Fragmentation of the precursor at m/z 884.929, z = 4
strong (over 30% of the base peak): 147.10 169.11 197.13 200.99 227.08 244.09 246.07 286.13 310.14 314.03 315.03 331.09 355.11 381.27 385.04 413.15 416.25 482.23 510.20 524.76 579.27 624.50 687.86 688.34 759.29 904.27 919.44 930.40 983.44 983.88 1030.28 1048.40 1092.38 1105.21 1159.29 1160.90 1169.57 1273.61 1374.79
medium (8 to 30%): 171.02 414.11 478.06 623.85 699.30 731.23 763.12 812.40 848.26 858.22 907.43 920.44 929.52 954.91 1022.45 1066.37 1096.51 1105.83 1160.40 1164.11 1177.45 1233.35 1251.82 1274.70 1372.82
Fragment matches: 147.10 is y1, 246.07 is y2, 416.25 is y4, 919.44 is y9, 1273.61 is y12, 1374.79 is y13, 687.86 is y13²⁺, 954.91 is y18²⁺, 983.44 is y19²⁺, 1048.40 is y20²⁺, 1105.21 is y21²⁺, 1169.57 is y22²⁺, 1372.82 is y25²⁺, 200.99 is b2, 314.03 is b3, 413.15 is b4, 510.20 is b5, 286.13 is a3, 699.30 is y7 or y20³⁺, 1096.51 is y21-NH3²⁺ or y21-H2O²⁺, 920.44 is y9+i, 1274.70 is y12+i
Peptide matches: {"C[+39.9949]GLVPVLAENYENEGTGC[+57.0215]TDTPEKGYLAVAVVK": "75%", "another sequence or form": "25%"}
Neutral mass: 3535.687 Da

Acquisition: Enzyme: trypsin. Fragmentation was carried out by HCD. Low-resolution MS/MS; allow 0.5 m/z on fragment masses.